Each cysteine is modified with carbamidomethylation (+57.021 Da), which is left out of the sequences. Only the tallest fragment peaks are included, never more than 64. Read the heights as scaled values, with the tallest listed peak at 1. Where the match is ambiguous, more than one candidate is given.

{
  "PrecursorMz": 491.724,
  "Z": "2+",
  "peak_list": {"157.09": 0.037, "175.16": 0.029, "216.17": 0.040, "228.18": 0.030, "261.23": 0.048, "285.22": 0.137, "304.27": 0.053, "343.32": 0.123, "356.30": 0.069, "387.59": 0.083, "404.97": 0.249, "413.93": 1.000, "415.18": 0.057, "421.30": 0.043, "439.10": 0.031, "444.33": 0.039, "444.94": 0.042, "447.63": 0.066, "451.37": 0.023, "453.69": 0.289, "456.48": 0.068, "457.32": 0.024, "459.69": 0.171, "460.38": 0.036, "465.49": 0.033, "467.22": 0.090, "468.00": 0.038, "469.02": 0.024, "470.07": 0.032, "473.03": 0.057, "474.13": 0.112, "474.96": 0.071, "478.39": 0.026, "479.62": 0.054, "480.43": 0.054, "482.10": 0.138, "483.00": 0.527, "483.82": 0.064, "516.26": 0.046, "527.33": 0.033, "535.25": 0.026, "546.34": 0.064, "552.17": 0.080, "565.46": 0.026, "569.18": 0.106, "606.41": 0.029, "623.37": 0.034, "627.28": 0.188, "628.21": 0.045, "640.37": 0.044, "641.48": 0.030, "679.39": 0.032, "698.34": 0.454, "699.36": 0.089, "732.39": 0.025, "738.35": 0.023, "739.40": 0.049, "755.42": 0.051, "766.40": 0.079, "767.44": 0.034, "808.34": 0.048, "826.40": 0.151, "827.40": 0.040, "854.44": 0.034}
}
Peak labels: y1 (175.16); y2 (304.27); y3 (467.22); y4 (627.28); y5 (698.34); y6 (826.40); y6 2+ (413.93); b3 (285.22); b4 (356.30); b5 (516.26); b6 (679.39); prec-H2O 2+ (483.00); y4 isotope (628.21); y5 isotope (699.36); y6 isotope (827.40)
Suggested sequence: GVQACYER
Match confidence: 0.99
Chemical formula: C40H63N13O14S | Monoisotopic mass: 981.4338 Da | Explained intensity: 49% | Bonds covered: 6 of 7 | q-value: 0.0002 | Stretches of unproven order: G1-V2

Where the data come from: Sample from Magallana gigas. Conditions of this sample: material: gill mitochondria; extract: phosphoprotein-enriched mitochondrial proteins. Enzyme: trypsin. The fragment scans are low resolution (about ±0.5 m/z).